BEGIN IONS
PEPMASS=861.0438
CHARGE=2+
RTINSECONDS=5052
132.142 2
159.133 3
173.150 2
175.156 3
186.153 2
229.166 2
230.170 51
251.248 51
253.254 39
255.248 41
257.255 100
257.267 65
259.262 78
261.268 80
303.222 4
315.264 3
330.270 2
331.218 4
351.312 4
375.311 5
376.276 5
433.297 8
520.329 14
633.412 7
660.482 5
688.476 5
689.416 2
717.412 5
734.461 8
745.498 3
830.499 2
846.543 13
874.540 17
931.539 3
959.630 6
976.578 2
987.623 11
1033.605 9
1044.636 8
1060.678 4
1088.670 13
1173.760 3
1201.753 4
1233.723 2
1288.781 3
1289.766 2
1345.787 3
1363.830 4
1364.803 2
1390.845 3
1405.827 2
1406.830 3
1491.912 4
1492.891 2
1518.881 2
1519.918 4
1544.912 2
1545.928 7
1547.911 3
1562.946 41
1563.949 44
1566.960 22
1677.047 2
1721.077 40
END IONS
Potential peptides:
1) [TMT6plex]-TK[TMT6plex]GEITISGK[TMT6plex] (good)
Molecular formula: C68[13C]12H140N15[15N]3O22 | Calculated mass: 1720.0703 Da | Mass error: +1.6 ppm | Bond coverage: 9 of 9 | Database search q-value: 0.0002 | Order taken from the database: none
Fragment assignments: {"intact tag": 230.170, "a1": 303.222, "b1": 331.218, "y1": 376.276, "y2": 433.297, "y3": 520.329, "y4": 633.412, "a2": 660.482, "b2": 688.476, "y5": 734.461, "b3": 745.498, "a4": 846.543, "b4": 874.540, "a5": 959.630, "y7": 976.578, "b5": 987.623, "y8": 1033.605, "a6": 1060.678, "b6": 1088.670, "a7": 1173.760, "b7": 1201.753, "b8": 1288.781, "precursor": 1721.077}

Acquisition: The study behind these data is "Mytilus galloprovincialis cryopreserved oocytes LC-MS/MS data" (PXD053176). Sample from Mytilus galloprovincialis. Recorded for this sample: material: oocytes; multiplexed conditions: seawater control, DMSO 1.5 M, ethylene glycol 1.5 M, each cryoprotectant with flash freezing or monitored slow freezing; fraction: 6. Digestion protease: trypsin. Spectrometer: LTQ Orbitrap Elite.